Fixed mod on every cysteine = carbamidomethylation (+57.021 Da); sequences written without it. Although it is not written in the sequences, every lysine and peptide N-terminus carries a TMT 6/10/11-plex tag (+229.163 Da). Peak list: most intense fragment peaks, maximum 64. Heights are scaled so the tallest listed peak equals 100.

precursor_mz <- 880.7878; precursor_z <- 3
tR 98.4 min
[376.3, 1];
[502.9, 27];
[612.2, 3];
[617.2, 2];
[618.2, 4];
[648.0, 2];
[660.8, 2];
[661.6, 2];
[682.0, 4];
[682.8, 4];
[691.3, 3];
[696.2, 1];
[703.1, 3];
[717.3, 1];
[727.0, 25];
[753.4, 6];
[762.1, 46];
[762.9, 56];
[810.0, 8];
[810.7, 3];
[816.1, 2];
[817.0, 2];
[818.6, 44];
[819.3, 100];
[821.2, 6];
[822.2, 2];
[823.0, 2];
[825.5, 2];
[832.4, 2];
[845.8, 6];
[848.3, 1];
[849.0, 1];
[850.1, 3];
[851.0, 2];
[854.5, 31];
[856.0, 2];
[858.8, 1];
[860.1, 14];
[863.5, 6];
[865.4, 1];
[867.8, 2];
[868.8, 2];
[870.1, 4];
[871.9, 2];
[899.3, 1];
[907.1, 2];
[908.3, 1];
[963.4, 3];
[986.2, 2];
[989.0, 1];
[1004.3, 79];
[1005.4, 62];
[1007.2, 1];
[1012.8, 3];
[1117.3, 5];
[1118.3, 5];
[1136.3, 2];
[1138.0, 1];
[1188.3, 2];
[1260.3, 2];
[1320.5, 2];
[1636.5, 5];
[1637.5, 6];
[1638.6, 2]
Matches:
- VSSSSGSPAFSSAAALPPGSYASLGR - fairly confident, 90%
Mods: only the fixed ones; Elemental formula: C112[13C]4H183N30[15N]O39; Share of listed intensity explained: 60%; Bonds covered: 6 of 25; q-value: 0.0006; Protein: CLIP-associating protein 1 (Clasp1, Q80TV8); Position in protein: 614-639; Organism: Mus musculus; Measured neutral mass: 2639.342 Da
Assigned peaks: 819.3 [b16(2+)] | 1004.3 [y10] | 1005.4 [y10 isotope] | 762.9 [b15(2+)] | 502.9 [y5 or b3] | 727.0 [b14(2+)] | 821.2 [b7] | 1117.3 [y11] | 1636.5 [b16] | 682.0 [b13-H2O(2+)] | 691.3 [b13(2+)] | 1136.3 [b10] | 1188.3 [y12] | 822.2 [b7 isotope]

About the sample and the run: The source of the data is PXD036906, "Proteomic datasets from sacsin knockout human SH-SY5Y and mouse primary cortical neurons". Source species: Mus musculus. The digestion used trypsin. For these spectra the fragmentation method was CID. MS2 resolution: low (0.5 m/z tolerance).